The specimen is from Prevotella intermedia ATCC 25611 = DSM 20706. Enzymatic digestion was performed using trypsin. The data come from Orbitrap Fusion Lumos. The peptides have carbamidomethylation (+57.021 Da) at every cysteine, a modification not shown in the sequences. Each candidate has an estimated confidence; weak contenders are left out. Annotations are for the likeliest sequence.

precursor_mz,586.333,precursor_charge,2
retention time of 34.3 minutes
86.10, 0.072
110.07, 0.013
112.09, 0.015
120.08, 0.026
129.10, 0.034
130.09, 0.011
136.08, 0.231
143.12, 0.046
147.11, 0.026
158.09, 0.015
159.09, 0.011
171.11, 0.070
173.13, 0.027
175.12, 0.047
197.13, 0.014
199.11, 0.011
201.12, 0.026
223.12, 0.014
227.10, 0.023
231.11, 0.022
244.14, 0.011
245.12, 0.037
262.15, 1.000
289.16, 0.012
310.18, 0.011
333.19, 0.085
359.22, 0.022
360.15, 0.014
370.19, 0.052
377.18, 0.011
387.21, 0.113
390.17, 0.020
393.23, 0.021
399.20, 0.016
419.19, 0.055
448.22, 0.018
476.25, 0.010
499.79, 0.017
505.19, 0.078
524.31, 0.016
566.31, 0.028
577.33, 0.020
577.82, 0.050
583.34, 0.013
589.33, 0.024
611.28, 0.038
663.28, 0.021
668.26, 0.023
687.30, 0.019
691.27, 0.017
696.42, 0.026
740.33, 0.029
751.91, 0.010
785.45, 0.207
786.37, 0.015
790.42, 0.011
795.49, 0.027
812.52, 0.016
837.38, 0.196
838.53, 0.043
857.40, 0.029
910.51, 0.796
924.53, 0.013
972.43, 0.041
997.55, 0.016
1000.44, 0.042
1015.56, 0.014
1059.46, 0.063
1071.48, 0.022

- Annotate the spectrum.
  86.10 Imm-L/I
112.09 Imm-R-NH3
120.08 Imm-F
158.09 y1-NH3
175.12 y1
197.13 internal-PV
231.11 b2
244.14 y2-H2O
245.12 y2-NH3
262.15 y2
359.22 a3
360.15 y3-NH3
370.19 b3-NH3
377.18 y3
387.21 b3
393.23 y7²⁺
476.25 y4
499.79 y9²⁺
524.31 internal-PVLVD
566.31 b5-NH3
577.33 prec-H2O²⁺
577.82 prec-NH3²⁺
583.34 b5
589.33 y5
696.42 b6
785.45 y7
795.49 b7
910.51 b8
924.53 y8-NH3
997.55 b9

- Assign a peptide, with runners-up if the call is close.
  (+26)-FGRPVLVDSR
Confidence in the match: 85%

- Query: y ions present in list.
  y1, y2, y3, y4, y5, y7 and y9.

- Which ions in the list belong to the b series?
  b2, b3, b5, b6, b7, b8 and b9.